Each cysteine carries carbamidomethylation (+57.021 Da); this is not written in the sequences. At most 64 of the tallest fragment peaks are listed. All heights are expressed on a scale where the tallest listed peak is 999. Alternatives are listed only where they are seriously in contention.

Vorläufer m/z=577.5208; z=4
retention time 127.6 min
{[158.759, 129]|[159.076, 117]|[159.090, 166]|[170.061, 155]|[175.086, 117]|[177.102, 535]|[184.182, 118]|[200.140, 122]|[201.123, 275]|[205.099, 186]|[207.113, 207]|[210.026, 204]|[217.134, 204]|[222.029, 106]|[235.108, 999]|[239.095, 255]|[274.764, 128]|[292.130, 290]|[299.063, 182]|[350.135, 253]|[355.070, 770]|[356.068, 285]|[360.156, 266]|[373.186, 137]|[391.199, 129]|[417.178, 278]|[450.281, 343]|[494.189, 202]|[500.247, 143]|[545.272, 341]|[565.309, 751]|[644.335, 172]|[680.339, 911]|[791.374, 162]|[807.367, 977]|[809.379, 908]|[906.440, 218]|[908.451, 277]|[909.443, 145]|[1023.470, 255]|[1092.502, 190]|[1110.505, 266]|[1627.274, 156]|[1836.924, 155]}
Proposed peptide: DFKPFDGVSGFSDVEN[Deamidated]DRFK (confidence 0.99)
Mods: deamidation on N16
Chemical formula: C104H147N25O35
Calculated monoisotopic mass: 2306.0491 Da
Precursor error: +2.1 ppm
Cleavages seen: 10 of 19
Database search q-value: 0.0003
Source protein: Small ribosomal subunit protein mS29 (LtaPh_1200400, A0A640KGW8)
Protein positions: 362-381
Organism: Leishmania tarentolae
Neutral mass: 2306.054 Da
Residues the ladder does not order: D1-K3, P4-G7, S9-F11, R18-K20
Ions assigned:
internal GF-CO: 177.102
internal GF: 205.099
y(3)-NH3++: 217.134
a(2): 235.108
internal SGF: 292.130
internal FSD: 350.135
internal PFD: 360.156
b(3)-H2O: 373.186
b(3): 391.199
internal PFDG: 417.178
y(3): 450.281
y(4): 565.309
y(5): 680.339
y(6)-H2O: 791.374
b(7): 807.367
y(6): 809.379
b(8): 906.440
y(7): 908.451
y(8): 1023.470
y(9)-H2O: 1092.502
y(9): 1110.505

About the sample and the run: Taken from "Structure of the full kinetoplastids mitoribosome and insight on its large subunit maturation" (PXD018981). Organisms in this study: Leishmania tarentolae and Trypanosoma cruzi cruzi. The enzyme used for digestion was trypsin. MS/MS on Q Exactive, fragmentation by HCD.